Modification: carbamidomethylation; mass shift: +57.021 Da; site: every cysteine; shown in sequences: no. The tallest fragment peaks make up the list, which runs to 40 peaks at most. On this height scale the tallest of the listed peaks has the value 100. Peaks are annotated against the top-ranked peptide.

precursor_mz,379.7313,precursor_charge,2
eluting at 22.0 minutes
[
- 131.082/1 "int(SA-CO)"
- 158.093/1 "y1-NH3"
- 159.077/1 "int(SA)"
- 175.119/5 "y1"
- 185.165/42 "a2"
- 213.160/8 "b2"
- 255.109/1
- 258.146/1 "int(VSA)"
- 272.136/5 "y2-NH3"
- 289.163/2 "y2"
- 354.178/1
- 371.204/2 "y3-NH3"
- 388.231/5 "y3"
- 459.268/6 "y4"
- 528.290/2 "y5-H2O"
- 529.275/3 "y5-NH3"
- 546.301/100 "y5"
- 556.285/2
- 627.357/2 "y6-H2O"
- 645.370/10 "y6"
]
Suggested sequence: LVSAVNR - confident
Mods: none
Chemical formula: C32H59N11O10
Calculated mass: 757.4446 Da
Share of listed intensity explained: 98%
Backbone bonds with an ion: 6 of 6
Stretches of unproven order: none

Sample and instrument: The sample is from Homo sapiens. The protein sample was treated with trypsin for digestion. The fragmentation method was HCD.